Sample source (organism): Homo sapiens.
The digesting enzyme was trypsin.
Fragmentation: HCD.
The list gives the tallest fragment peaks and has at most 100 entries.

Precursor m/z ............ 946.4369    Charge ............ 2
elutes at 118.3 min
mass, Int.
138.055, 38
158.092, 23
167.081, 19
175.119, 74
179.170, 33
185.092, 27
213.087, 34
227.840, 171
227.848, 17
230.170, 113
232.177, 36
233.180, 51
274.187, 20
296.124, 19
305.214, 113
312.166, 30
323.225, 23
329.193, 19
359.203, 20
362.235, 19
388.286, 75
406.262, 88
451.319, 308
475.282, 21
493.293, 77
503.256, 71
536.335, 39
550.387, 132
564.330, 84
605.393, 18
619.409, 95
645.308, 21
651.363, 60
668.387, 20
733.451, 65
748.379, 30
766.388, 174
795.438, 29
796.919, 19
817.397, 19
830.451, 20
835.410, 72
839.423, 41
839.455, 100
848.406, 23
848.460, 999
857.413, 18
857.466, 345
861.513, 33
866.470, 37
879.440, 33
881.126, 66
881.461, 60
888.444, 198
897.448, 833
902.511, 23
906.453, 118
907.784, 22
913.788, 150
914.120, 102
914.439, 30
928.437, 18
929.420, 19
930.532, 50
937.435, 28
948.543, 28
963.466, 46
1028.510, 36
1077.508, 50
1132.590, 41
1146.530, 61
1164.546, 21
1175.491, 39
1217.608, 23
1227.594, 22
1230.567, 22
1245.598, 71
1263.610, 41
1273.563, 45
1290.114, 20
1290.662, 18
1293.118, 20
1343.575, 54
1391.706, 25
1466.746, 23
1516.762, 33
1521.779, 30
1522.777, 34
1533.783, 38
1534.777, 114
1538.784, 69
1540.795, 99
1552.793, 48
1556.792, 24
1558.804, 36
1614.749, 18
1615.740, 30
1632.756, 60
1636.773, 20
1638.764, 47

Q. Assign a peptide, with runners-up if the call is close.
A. [+304.2071]-TSASDS[+79.9663]QNS[+79.9663]VK[+304.2071]
Est. probability: 99%

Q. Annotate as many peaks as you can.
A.
  305.214 cleaved tag
  406.262 b1
  451.319 y1
  475.282 b2-H2O
  493.293 b2
  536.335 a3
  550.387 y2
  564.330 b3
  619.409 y3-H3PO4
  651.363 b4
  733.451 y4-H3PO4
  748.379 b5-H2O
  766.388 b5
  835.410 b6-H3PO4
  861.513 y5-H3PO4
  897.448 parent-H3PO4^2+
  937.435 parent-H2O^2+
  963.466 b7-H3PO4
  1028.510 y6-H3PO4
  1077.508 b8-H3PO4
  1175.491 b8
  1230.567 y8-H3PO4
  1343.575 b10-H3PO4

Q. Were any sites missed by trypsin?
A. Missed sites: 0.

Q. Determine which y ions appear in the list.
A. y1 and y2.